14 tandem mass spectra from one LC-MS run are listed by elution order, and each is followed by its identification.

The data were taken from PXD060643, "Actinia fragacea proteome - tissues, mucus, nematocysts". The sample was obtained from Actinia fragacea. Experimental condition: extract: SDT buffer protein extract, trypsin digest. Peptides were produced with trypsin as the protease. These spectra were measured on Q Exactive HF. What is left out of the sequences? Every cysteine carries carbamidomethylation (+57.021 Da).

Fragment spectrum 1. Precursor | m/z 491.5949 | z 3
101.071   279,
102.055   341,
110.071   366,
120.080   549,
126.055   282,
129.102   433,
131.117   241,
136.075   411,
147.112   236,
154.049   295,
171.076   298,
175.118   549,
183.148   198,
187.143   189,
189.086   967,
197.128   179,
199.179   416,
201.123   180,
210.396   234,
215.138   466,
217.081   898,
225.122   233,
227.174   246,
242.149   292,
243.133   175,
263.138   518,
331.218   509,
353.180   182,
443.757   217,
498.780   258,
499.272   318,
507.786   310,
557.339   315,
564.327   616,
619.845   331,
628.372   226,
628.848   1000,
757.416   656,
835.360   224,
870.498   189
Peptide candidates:
- SEEIQIEVVDRR (99%)
Identified fragments: 101.071 (immonium Q), 102.055 (immonium E), 175.118 (y1), 189.086 (a2), 215.138 (internal-EI-28), 217.081 (b2), 225.122 (internal-EI-18), 242.149 (internal-IQ), 243.133 (internal-EI), 331.218 (y2), 443.757 (y7(2+)), 498.780 (y8-18(2+)), 499.272 (y8-17(2+)), 507.786 (y8(2+)), 564.327 (y9(2+)), 619.845 (y10-18(2+)), 628.848 (y10(2+))

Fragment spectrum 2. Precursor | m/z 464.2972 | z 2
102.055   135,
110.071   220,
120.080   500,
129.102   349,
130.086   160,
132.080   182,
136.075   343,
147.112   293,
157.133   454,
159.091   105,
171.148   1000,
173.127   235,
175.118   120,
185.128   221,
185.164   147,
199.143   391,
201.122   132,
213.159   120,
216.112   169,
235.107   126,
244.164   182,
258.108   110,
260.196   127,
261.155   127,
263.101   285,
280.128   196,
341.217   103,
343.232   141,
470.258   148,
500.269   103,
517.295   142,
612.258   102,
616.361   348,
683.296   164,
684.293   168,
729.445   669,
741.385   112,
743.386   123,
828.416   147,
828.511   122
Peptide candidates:
- VVLVQELK (99%)
Identified fragments: 102.055 (immonium E), 129.102 (y1-18), 130.086 (y1-17), 147.112 (y1), 171.148 (a2), 199.143 (b2), 260.196 (y2), 341.217 (internal-LVQ), 470.258 (internal-LVQE), 500.269 (y4-17), 517.295 (y4), 616.361 (y5), 729.445 (y6), 828.511 (y7)

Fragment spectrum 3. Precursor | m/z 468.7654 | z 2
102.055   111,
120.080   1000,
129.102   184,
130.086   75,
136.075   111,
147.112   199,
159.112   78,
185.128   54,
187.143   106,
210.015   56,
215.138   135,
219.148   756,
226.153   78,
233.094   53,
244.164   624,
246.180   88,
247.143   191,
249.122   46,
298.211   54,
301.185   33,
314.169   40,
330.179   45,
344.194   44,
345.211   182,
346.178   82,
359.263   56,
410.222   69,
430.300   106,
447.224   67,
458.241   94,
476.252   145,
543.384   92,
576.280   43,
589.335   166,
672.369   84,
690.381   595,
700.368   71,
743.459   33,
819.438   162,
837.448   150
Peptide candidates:
- VFTIMTPK (99%)
Identified fragments: 120.080 (immonium F), 129.102 (y1-18), 130.086 (y1-17), 147.112 (y1), 187.143 (internal-TI-28), 215.138 (internal-TI), 219.148 (a2), 226.153 (y2-18), 233.094 (internal-MT), 244.164 (y2), 247.143 (b2), 249.122 (internal-FT), 330.179 (b3-18), 345.211 (y3), 346.178 (internal-TIM), 410.222 (y7-18(2+)), 447.224 (internal-TIMT), 458.241 (y4-18), 476.252 (y4), 589.335 (y5), 672.369 (y6-18), 690.381 (y6), 819.438 (y7-18), 837.448 (y7)
Probably mixed in: IKEYEAELALVK (3+), giving 246.180 (y2), 359.263 (y3), 430.300 (y4), 543.384 (y5), 743.459 (y7)

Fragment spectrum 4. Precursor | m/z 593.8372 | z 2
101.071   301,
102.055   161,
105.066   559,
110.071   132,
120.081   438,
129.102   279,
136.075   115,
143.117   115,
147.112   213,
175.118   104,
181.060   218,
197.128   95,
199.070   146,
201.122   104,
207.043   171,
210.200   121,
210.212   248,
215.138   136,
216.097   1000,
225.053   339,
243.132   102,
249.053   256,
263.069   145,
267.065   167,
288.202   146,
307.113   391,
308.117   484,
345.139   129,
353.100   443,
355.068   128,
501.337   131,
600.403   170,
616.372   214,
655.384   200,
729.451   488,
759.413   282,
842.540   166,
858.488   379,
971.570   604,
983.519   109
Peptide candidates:
- SQLEEVQLLK (99%)
Identified fragments: 101.071 (immonium Q), 102.055 (immonium E), 129.102 (y1-18), 147.112 (y1), 199.070 (b2-17), 216.097 (b2), 501.337 (y4), 600.403 (y5), 729.451 (y6), 858.488 (y7), 971.570 (y8)

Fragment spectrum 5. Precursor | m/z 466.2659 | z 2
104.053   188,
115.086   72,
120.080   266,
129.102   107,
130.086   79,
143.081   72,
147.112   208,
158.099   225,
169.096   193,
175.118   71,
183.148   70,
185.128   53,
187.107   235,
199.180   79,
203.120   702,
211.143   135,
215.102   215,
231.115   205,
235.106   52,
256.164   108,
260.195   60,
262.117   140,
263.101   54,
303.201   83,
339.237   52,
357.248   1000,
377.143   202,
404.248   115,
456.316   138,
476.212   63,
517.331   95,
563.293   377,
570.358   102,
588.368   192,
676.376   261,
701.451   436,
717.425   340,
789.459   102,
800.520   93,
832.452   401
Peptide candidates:
- VDFNVPLK (99%)
Identified fragments: 120.080 (immonium F), 129.102 (y1-18), 130.086 (y1-17), 147.112 (y1), 183.148 (internal-PL-28), 187.107 (a2), 211.143 (internal-PL), 215.102 (b2), 235.106 (internal-DF-28), 260.195 (y2), 262.117 (internal-FN), 263.101 (internal-DF), 339.237 (y3-18), 357.248 (y3), 377.143 (internal-DFN), 456.316 (y4), 476.212 (b4), 570.358 (y5), 717.425 (y6), 832.452 (y7)

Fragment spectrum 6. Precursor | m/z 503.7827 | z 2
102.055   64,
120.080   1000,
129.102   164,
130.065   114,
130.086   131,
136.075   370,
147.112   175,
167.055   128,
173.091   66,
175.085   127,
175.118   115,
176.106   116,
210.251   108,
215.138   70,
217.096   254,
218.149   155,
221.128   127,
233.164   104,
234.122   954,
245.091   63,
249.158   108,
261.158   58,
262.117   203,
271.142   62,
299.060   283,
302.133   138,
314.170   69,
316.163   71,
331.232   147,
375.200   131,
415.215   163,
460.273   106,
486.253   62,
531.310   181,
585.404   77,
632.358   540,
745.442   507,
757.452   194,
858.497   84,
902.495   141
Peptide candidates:
- NFLTAELAK (99%)
Identified fragments: 102.055 (immonium E), 120.080 (immonium F), 129.102 (y1-18), 130.086 (y1-17), 147.112 (y1), 173.091 (internal-TA), 215.138 (internal-LT), 218.149 (y2), 233.164 (internal-FL-28), 234.122 (a2), 245.091 (b2-17), 261.158 (internal-FL), 262.117 (b2), 302.133 (internal-TAE), 314.170 (internal-AEL), 331.232 (y3), 375.200 (b3), 415.215 (internal-LTAE), 460.273 (y4), 531.310 (y5), 632.358 (y6), 745.442 (y7)

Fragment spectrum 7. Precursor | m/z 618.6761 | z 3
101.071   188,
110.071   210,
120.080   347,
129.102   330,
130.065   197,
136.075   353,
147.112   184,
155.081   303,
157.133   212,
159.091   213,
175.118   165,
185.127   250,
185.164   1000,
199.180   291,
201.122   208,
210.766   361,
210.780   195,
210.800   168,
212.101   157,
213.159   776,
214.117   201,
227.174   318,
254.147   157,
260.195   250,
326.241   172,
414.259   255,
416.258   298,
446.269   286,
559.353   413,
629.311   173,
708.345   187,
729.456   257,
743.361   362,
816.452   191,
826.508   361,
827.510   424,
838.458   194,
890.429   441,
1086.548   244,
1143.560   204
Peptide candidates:
- VIILSANGPVFSSGHDLK (99%)
Identified fragments: 110.071 (immonium H), 120.080 (immonium F), 129.102 (y1-18), 147.112 (y1), 185.164 (a2), 213.159 (b2), 254.147 (internal-GPV), 260.195 (y2), 326.241 (b3), 629.311 (y12(2+)), 708.345 (y14(2+)), 743.361 (y7), 890.429 (y8), 1086.548 (y10), 1143.560 (y11)

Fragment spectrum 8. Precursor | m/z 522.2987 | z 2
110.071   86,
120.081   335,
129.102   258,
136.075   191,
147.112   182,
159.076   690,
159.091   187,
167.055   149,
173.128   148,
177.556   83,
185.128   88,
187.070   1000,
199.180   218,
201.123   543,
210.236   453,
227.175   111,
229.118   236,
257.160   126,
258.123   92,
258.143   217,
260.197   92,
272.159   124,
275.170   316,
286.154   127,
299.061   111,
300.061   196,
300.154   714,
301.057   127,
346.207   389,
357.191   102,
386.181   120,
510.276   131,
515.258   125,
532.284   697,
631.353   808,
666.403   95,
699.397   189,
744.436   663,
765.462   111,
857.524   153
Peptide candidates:
- DALLVWAQK (99%)
Identified fragments: 129.102 (y1-18), 147.112 (y1), 159.076 (a2), 159.091 (immonium W), 185.128 (internal-AL), 187.070 (b2), 199.180 (internal-LL-28), 227.175 (internal-LL), 257.160 (y2-18), 258.123 (internal-WA), 258.143 (y2-17), 272.159 (a3), 275.170 (y2), 286.154 (internal-VW), 300.154 (b3), 346.207 (y3), 357.191 (internal-VWA), 386.181 (internal-WAQ), 515.258 (y4-17), 532.284 (y4), 631.353 (y5), 744.436 (y6), 857.524 (y7)

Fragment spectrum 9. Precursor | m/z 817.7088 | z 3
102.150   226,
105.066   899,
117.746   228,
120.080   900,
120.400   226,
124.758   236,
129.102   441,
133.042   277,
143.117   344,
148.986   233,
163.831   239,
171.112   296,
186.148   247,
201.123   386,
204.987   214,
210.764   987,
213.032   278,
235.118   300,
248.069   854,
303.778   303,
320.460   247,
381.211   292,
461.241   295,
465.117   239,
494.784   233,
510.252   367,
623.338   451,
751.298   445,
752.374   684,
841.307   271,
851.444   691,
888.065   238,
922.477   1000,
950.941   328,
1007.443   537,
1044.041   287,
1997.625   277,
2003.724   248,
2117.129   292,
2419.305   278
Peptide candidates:
- SCFGVPHNESADEVAVELEYAK (90%)
Identified fragments: 120.080 (immonium F), 129.102 (y1-18), 133.042 (immonium C(cam)), 201.123 (y2-17), 248.069 (b2), 381.211 (y3), 510.252 (y4), 623.338 (y5), 752.374 (y6), 851.444 (y7), 922.477 (y8), 950.941 (y17(2+))

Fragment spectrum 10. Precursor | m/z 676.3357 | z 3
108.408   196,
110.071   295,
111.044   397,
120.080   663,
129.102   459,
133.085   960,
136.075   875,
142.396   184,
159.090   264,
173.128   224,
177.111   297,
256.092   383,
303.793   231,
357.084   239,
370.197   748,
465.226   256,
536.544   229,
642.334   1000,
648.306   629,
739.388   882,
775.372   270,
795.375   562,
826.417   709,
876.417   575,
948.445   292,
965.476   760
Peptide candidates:
- YDFLHVTPPMSPPPCLR (90%)
Identified fragments: 110.071 (immonium H), 120.080 (immonium F), 136.075 (immonium Y), 370.197 (y6(2+)), 642.334 (y5), 739.388 (y6), 775.372 (b6), 826.417 (y7), 876.417 (b7)

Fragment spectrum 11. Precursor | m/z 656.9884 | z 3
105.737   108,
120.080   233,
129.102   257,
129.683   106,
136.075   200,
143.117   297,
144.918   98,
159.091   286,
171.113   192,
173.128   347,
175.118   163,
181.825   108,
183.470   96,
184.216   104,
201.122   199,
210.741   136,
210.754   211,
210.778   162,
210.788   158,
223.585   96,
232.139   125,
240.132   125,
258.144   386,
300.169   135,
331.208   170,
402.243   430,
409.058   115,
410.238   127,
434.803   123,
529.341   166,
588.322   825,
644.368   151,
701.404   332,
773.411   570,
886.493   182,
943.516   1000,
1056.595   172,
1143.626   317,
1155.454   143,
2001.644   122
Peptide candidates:
- SKEDLSGYDCLLWAVGR (90%)
Identified fragments: 136.075 (immonium Y), 159.091 (immonium W), 175.118 (y1), 232.139 (y2), 240.132 (internal-LSG-18), 258.144 (internal-LSG), 331.208 (y3), 402.243 (y4), 588.322 (y5), 701.404 (y6), 1155.454 (b10)

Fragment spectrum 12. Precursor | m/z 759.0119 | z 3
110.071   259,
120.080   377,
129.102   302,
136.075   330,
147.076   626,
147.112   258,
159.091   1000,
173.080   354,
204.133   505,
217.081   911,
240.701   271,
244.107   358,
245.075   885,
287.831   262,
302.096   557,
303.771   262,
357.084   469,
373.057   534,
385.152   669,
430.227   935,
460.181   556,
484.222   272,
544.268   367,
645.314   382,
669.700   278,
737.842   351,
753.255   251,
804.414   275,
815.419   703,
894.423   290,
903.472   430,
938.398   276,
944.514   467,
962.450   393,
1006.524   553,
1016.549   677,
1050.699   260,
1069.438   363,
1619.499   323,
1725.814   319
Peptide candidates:
- DEGWLAEHMMIM(ox)GLTNPEGK (95%)
Identified fragments: 110.071 (immonium H), 129.102 (y1-18), 147.112 (y1), 159.091 (immonium W), 204.133 (y2), 217.081 (a2), 244.107 (internal-GW), 245.075 (b2), 302.096 (b3), 430.227 (y4), 544.268 (y5), 645.314 (y6), 737.842 (y13(2+)), 815.419 (y8), 894.423 (y16(2+)), 938.398 (b8), 962.450 (y9), 1069.438 (b9)

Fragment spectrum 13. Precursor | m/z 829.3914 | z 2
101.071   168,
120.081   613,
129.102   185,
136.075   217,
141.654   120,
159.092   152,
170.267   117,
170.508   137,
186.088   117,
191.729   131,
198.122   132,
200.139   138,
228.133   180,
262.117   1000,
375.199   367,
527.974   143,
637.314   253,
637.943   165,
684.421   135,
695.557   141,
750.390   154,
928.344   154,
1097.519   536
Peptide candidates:
- FNLWDSELEYVDK (90%)
Identified fragments: 120.081 (immonium F), 129.102 (y1-18), 136.075 (immonium Y), 159.092 (immonium W), 200.139 (internal-NL-28), 228.133 (internal-NL), 262.117 (b2), 375.199 (b3), 1097.519 (y9)

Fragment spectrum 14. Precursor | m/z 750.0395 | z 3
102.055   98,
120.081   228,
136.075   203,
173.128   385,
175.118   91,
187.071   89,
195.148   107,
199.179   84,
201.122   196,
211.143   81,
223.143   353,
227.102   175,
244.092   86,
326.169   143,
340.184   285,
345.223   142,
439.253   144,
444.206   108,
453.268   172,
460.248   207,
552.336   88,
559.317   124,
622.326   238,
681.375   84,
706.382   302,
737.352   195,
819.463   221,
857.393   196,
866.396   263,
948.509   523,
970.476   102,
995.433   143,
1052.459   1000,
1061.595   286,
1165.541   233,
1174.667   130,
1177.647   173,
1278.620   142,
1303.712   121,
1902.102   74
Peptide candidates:
- SINEALNDLLIGEEDYNGLR (99%)
Identified fragments: 102.055 (immonium E), 136.075 (immonium Y), 173.128 (a2), 175.118 (y1), 187.071 (internal-GE), 201.122 (b2), 244.092 (internal-NE), 345.223 (y3), 444.206 (b4), 622.326 (y5), 737.352 (y6), 857.393 (b8), 866.396 (y7), 970.476 (b9), 995.433 (y8), 1052.459 (y9), 1165.541 (y10), 1278.620 (y11)